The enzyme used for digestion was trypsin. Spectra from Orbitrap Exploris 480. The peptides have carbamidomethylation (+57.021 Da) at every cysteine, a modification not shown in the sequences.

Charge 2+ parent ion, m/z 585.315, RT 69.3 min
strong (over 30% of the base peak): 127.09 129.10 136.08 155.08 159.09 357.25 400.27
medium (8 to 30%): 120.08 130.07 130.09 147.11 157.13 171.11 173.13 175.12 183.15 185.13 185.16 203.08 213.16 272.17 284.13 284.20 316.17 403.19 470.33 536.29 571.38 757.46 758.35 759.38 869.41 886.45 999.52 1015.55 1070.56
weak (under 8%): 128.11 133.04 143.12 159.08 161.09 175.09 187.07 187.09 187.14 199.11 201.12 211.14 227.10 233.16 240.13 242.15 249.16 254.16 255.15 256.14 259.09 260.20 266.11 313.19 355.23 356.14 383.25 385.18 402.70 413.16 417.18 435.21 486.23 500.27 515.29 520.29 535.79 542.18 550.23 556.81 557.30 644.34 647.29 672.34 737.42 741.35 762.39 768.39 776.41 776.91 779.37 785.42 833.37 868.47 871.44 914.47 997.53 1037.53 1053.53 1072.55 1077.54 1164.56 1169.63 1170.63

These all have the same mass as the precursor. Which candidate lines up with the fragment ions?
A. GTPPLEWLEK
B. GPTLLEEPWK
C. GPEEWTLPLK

Choice C (GPEEWTLPLK). Match counts for b and y ions: 3 for A, 4 for B and 11 for C.

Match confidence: very high, 99%
Fragment matches: y1+ +K at 147.11 | y2+ +L at 260.20 | y3+ +P at 357.25 | y4+ +L at 470.33 | y5+ +T at 571.38 | y6+ +W at 757.46 | y8+ +EE at 1015.55 | y9++ +P at 556.81 | b2+ +GP at 155.08 | b3+ +E at 284.13 | b4+ +E at 413.16 | y1-H2O+ at 129.10 | y1-NH3+ at 130.09 | y8-H2O+ at 997.53 | b3-H2O+ at 266.11 | a2+ at 127.09 | PEE internal at 356.14 | Imm-W at 159.09